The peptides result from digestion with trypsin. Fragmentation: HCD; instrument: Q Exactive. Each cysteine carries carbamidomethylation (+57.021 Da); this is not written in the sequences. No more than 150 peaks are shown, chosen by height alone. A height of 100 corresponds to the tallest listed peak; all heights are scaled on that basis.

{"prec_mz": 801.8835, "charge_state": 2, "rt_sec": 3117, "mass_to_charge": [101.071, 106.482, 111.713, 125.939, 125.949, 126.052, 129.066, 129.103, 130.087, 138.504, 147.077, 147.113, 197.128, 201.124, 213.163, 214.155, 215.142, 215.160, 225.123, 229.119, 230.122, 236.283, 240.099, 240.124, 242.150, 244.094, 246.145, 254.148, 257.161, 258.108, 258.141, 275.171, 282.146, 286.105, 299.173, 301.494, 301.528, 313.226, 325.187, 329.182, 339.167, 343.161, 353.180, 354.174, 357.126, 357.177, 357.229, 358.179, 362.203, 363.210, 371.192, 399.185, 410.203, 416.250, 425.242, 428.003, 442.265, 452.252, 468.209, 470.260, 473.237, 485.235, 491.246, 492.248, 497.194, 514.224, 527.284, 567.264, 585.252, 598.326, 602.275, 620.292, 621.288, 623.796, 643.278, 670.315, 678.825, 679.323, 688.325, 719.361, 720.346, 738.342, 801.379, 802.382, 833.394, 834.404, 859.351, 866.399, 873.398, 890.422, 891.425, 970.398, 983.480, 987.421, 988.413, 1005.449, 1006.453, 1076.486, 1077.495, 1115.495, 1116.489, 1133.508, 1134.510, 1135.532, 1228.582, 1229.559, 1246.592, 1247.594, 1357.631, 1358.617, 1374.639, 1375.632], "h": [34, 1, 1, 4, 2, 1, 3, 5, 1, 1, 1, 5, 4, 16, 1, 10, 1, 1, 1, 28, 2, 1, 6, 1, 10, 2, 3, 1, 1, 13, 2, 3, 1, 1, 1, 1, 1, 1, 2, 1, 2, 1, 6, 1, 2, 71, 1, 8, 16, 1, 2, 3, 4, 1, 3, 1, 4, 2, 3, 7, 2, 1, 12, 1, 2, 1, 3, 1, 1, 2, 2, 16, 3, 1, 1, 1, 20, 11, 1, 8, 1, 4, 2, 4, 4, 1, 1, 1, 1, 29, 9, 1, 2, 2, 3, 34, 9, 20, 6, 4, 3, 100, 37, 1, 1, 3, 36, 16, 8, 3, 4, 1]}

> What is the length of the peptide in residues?
15 residues.

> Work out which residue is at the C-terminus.
Lysine, K.

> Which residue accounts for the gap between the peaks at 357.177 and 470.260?
The gap equals 113.083 and corresponds to leucine or isoleucine (L/I), which has a residue mass of 113.084.

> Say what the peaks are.
y1 (147.113) | y2 (275.171) | y3 (362.203) | y4 (491.246) | y5 (620.292) | y6 (719.361) | y7 (833.394) | y8 (890.422) | y9 (1005.449) | y10 (1076.486) | y11 (1133.508) | y12 (1246.592) | y12++ (623.796) | y13 (1374.639) | b2 (229.119) | b3 (357.177) | b4 (470.260) | b5 (527.284) | b6 (598.326) | b10 (983.480) | y1-H2O (129.103) | y1-NH3 (130.087) | y2-H2O (257.161) | y4-H2O (473.237) | y5-H2O (602.275) | y8-NH3 (873.398) | y11-H2O (1115.495) | y12-H2O (1228.582) | y12-NH3 (1229.559) | y13-NH3 (1357.631) | y13-H2O++ (678.825) | b3-H2O (339.167) | b4-H2O (452.252) | b9-H2O (866.399) | a2 (201.124) | a3 (329.182) | a4 (442.265) | GA internal (129.066) | QL-CO internal (214.155) | EQ-H2O internal (240.099) | QL internal (242.150) | GAD internal (244.094) | EQ internal (258.108) | QLG internal (299.173) | NVE internal (343.161) | EQL-H2O internal (353.180) | EQL internal (371.192) | imm Q (101.071) | QL-CO internal isotope (215.160) | b2 isotope (230.122) | b3 isotope (358.179) | y3 isotope (363.210) | y4 isotope (492.248) | y13-H2O++ isotope (679.323) | y7 isotope (834.404) | y8 isotope (891.425) | y9 isotope (1006.453) | y10 isotope (1077.495) | y11-H2O isotope (1116.489) | y11 isotope (1134.510) | y12 isotope (1247.594) | y13 isotope (1375.632)

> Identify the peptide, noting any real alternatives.
VEQLGADGNVEESQK
Match confidence: secure

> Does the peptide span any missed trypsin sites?
No, none.

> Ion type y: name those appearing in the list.
y1, y2, y3, y4, y5, y6, y7, y8, y9, y10, y11, y12 and y13.

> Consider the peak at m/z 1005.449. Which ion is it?
Identity of m/z 1005.449: y9 - the last 9 residues (DGNVEESQK), charge 1+.